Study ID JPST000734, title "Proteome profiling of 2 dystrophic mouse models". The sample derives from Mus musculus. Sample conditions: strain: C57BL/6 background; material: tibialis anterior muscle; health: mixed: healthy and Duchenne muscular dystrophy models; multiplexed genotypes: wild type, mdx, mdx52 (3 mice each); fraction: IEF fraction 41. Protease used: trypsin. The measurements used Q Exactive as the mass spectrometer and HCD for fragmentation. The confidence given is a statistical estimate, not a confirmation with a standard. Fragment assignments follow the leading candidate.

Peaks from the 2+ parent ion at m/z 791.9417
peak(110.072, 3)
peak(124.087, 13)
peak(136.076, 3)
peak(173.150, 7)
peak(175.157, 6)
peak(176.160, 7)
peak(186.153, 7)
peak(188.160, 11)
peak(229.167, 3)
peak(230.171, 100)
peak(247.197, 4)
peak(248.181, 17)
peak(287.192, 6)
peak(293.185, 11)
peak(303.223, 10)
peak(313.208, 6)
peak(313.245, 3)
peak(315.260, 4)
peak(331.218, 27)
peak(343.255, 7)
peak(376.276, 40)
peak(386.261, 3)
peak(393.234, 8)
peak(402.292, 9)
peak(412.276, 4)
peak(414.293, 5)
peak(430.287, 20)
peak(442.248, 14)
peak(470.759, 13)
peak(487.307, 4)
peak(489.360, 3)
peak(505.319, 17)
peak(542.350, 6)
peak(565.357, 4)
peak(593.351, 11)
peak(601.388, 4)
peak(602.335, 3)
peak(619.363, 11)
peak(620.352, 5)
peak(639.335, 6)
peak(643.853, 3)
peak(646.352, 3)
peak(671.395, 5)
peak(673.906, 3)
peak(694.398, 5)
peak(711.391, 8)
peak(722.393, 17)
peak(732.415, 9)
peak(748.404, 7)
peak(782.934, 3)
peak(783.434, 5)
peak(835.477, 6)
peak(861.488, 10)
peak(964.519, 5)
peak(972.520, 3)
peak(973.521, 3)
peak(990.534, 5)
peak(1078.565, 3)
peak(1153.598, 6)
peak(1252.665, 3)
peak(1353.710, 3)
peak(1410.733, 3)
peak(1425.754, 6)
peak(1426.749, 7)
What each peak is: 136.076 (imm. Y) | 230.171 (cleaved tag) | 303.223 (a1) | 331.218 (b1) | 376.276 (y1) | 402.292 (a2) | 412.276 (b2-H2O) | 430.287 (b2) | 487.307 (y2-H2O) | 505.319 (y2) | 565.357 (a3) | 593.351 (b3) | 602.335 (y3-NH3) | 619.363 (y3) | 694.398 (a4) | 722.393 (b4) | 748.404 (y4) | 782.934 (prec-H2O++) | 783.434 (prec-NH3++) | 835.477 (b5) | 861.488 (y5) | 964.519 (b6) | 972.520 (y6-H2O) | 973.521 (y6-H2O isotope) | 990.534 (y6) | 1078.565 (b7) | 1153.598 (y7) | 1252.665 (y8)
Best candidate: [+229.1629]-TVYELENEK[+229.1629]
Confidence in the match: very high
Mods: a TMT 6/10/11-plex tag on the N-terminus and a TMT 6/10/11-plex tag on K9; Chemical formula: C65[13C]8H117N13[15N]2O23; Backbone bonds with an ion: 8 of 8; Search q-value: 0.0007; From protein: Filamin-A-interacting protein 1 (Filip1, Q9CS72); Position in protein: 179-187; Protein's organism: Mus musculus; Observed mass: 1581.869 Da; Residues the ladder does not order: none